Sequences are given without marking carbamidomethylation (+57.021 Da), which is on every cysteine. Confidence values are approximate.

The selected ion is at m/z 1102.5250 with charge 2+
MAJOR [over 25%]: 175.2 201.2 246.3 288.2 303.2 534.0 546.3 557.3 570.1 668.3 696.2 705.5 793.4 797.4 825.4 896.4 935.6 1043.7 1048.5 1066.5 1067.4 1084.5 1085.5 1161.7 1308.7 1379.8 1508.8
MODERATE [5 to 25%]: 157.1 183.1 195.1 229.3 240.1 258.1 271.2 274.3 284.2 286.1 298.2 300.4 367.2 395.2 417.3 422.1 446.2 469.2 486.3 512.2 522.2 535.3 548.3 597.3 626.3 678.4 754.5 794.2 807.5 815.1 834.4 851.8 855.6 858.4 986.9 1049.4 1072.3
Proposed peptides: {"VEGTDGHEAFLLTEGSEEKR": "99%"}
Formula: C93H146N26O36
Calculated monoisotopic mass: 2203.0393 Da
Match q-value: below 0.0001
Species: Homo sapiens
Observed mass: 2203.035 Da
Peak annotations: 175.2 y1 | 303.2 y2 | 705.5 y6 | 834.4 y7 | 935.6 y8 | 1048.5 y9 | 1161.7 y10 | 1308.7 y11 | 1379.8 y12 | 1508.8 y13 | 229.3 b2 | 286.1 b3 | 696.2 b7 | 825.4 b8 | 896.4 b9 | 157.1 y1-H2O | 678.4 b7-H2O | 807.5 b8-H2O | 201.2 a2 | 258.1 a3 | 797.4 a8 | 1049.4 y9 isotope

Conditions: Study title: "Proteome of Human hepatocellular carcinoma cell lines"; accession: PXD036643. The sample was prepared from Homo sapiens. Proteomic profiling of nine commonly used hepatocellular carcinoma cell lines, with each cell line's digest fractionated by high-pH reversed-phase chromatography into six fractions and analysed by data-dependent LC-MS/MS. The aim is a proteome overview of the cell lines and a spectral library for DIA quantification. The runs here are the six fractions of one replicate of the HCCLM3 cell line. Experimental condition: run type: fraction series; strain: HCCLM3; material: cultured cells; health: hepatocellular carcinoma; medium: DMEM with 10% fetal bovine serum; extract: whole-cell lysate tryptic peptides, high-pH reversed-phase fractionated; fraction: 1. Digestion: trypsin. Instrument used: Q Exactive HF. Fragmentation used: HCD. MS2 resolution: low (0.5 m/z tolerance).